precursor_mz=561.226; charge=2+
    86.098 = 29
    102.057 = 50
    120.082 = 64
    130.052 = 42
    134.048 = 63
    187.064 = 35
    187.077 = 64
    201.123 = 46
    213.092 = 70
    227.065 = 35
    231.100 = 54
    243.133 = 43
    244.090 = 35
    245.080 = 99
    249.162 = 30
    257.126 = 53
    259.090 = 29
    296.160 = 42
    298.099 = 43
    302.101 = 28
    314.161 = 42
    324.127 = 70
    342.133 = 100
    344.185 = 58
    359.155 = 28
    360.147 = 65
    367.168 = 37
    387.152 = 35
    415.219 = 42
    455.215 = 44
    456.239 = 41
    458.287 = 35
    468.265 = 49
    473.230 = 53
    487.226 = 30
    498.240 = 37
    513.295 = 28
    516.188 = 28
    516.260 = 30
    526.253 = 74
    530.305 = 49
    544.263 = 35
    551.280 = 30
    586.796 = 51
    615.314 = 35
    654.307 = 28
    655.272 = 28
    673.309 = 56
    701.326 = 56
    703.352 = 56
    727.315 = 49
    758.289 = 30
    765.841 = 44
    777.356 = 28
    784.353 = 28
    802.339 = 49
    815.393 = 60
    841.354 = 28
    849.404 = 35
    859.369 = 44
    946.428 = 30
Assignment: ETELAEEGED
Posterior probability: 0.99
Close rivals: none
PTMs: none; Theoretical neutral mass: 1120.4408 Da; Share of listed intensity explained: 30%; Bonds covered: 6 of 9; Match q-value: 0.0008; Species: Homo sapiens
Fragment matches:
mz,ion
86.098,immonium L/I
231.100,b2
245.080,y2-H2O
302.101,y3-H2O
342.133,b3-H2O
344.185,int(TEL)
387.152,int(AEEG)
415.219,int(TELA)
455.215,b4-H2O
473.230,b4
526.253,b5-H2O
544.263,b5
673.309,b6
802.339,b7
841.354,b8-H2O
859.369,b8

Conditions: The specimen is from Homo sapiens. The sample: strain: TIG-120; material: dermal fibroblast cells. Protease for the digest: trypsin. Measurements were performed with TripleTOF 5600 as the instrument.